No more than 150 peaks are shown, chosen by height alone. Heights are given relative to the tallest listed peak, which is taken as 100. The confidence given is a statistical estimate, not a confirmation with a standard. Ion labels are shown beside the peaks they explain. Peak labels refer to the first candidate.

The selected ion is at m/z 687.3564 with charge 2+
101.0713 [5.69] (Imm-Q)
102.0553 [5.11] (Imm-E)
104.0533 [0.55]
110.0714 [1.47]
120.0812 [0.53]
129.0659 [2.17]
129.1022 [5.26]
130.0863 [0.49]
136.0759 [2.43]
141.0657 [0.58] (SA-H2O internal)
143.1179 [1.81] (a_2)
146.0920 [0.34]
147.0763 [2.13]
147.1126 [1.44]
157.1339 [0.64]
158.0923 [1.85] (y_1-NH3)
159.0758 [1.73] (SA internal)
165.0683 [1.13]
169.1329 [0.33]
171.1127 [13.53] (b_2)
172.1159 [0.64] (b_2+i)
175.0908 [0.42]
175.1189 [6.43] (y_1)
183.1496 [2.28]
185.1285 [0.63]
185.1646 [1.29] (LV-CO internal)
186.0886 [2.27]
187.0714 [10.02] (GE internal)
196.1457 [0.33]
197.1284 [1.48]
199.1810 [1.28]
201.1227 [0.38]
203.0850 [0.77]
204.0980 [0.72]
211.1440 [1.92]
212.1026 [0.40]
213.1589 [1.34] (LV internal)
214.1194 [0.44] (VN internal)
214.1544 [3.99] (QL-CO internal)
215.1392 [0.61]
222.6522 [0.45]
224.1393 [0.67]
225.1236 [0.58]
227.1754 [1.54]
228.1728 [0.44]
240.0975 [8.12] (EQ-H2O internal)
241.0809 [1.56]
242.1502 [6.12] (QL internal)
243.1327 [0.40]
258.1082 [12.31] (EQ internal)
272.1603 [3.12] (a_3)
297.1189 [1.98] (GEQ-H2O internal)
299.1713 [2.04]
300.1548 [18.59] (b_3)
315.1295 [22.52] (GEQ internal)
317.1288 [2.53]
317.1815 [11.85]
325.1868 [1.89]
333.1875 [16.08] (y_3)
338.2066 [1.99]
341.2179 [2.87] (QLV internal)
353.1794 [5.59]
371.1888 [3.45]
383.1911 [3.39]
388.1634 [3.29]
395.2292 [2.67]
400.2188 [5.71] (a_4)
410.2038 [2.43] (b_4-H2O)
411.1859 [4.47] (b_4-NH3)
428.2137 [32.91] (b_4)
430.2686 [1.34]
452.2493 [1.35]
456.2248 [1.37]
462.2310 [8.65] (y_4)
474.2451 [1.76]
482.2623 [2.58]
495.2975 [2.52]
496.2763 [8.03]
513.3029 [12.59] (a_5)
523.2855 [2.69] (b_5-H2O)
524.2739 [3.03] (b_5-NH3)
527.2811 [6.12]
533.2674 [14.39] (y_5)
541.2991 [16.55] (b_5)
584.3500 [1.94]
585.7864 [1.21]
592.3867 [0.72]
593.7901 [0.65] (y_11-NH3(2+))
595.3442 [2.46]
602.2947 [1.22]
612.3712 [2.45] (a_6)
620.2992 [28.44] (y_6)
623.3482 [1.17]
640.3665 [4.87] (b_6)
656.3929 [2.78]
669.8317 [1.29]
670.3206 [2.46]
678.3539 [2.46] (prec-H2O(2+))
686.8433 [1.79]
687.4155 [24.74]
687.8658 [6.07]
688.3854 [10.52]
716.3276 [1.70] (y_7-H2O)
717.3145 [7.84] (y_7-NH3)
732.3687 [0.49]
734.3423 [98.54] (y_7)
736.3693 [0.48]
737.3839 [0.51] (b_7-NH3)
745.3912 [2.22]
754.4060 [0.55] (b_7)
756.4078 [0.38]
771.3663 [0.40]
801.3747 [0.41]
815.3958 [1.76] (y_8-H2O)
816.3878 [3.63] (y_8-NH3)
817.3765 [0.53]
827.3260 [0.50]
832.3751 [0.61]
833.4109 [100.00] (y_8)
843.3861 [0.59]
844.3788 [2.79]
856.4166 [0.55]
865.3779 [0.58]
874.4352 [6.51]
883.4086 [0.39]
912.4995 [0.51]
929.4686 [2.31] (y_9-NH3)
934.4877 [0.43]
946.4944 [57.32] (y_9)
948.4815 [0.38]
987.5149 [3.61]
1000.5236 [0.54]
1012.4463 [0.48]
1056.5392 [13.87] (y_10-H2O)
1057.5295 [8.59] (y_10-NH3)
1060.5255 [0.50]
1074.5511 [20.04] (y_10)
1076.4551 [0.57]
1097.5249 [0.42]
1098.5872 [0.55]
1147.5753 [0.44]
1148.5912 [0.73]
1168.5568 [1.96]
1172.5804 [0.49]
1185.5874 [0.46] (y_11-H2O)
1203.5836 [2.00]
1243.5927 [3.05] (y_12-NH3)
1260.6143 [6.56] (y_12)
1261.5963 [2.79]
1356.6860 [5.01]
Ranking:
  LGEQLVNSAEGTR - very high
Modifications: none; Molecular formula: C56H96N18O22; Precursor error: +2.6 ppm; Explained intensity: 76%; Bonds covered: 11 of 12; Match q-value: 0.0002; Neutral mass: 1372.698 Da; Residues whose order the peaks leave open: G11-T12

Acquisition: Sample origin: Arabidopsis thaliana. The sample: strain: Col-0; material: root; treatment: biotin 150 µM, 1 h; extract: streptavidin pull-down of biotinylated proteins. Proteolysis: trypsin. Measurements were performed with Q Exactive HF as the instrument. Processing: isotope clusters collapsed and converted to charge 1; other peaks left as measured.